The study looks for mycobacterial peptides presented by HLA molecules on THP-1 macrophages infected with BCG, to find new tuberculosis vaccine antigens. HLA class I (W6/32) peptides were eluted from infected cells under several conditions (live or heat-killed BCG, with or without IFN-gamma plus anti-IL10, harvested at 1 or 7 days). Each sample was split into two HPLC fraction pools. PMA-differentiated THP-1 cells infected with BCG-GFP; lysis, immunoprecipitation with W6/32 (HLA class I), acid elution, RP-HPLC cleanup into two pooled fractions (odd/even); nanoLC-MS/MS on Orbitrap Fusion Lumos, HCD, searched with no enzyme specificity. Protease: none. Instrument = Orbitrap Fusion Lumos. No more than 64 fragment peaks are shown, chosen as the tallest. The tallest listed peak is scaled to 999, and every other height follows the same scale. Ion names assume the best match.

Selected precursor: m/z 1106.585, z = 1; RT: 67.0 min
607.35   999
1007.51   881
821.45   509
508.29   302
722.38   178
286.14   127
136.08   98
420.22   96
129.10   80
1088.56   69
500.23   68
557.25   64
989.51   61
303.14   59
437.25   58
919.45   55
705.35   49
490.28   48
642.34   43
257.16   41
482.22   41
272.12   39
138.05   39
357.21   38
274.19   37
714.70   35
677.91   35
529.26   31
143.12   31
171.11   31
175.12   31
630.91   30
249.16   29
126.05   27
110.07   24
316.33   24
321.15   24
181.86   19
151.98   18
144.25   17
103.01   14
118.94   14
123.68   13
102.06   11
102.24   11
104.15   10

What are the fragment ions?
Y immonium at 136.08 | a2 at 143.12 | b2 at 171.11 | int(VDG) at 272.12 | y2 at 274.19 | b3 at 286.14 | y3 at 437.25 | b5-H2O at 482.22 | int(GIYR) at 490.28 | b5 at 500.23 | a6 at 529.26 | b6 at 557.25 | y5 at 607.35 | y6-NH3 at 705.35 | y6 at 722.38 | y7 at 821.45 | y8-NH3 at 919.45 | b9 at 989.51

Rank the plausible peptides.
GLDVDGIYRV
Confidence: 0.99

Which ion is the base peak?
m/z 607.35: y5, the last 5 residues (GIYRV), charge 1+.